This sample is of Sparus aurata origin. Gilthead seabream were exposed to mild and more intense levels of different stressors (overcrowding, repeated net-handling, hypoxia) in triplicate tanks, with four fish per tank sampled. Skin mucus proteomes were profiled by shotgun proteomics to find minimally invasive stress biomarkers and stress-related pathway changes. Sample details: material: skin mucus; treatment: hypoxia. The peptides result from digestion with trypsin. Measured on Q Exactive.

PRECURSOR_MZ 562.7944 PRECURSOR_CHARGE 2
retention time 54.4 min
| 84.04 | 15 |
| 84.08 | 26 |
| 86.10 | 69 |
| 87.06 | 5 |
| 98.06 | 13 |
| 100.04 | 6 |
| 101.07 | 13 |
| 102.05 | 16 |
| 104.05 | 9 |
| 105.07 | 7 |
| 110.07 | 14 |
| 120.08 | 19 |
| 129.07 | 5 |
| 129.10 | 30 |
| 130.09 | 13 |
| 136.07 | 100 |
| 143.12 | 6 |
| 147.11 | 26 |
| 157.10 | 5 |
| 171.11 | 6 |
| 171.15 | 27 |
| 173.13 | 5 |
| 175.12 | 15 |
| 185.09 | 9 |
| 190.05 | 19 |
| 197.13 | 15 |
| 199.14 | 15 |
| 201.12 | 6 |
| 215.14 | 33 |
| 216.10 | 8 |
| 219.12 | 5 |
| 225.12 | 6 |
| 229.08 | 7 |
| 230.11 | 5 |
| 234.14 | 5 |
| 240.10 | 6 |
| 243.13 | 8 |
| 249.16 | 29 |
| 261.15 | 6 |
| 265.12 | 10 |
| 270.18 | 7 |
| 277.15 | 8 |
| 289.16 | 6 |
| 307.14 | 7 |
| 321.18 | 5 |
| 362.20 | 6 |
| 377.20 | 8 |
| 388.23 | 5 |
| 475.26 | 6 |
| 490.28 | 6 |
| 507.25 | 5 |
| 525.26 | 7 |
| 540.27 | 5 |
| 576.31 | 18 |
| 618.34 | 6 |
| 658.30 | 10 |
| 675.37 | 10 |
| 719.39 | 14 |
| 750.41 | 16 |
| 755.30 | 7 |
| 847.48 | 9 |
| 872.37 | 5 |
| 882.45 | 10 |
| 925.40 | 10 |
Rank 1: ELYTQLTEK - 99%
Calculated mass: 1123.5761 Da; Mass error: -1.7 ppm; Bond coverage: 6 of 8; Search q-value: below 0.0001; Protein match: Negative elongation factor complex member B (NELFB, A0A671YRS6); Organism: Sparus aurata; Observed mass: 1123.574 Da
Identified fragments: 136.07 = imm(Y); 86.10 = imm(L/I); 215.14 = a2; 129.10 = y1-H2O; 84.08 = imm(K-NH3); 147.11 = y1; 102.05 = a1; 84.04 = imm(E-H2O); 719.39 = y6; 101.07 = imm(Q); 130.09 = y1-NH3; 882.45 = y7; 377.20 = y3; 243.13 = b2; 490.28 = y4; 618.34 = y5; 225.12 = b2-H2O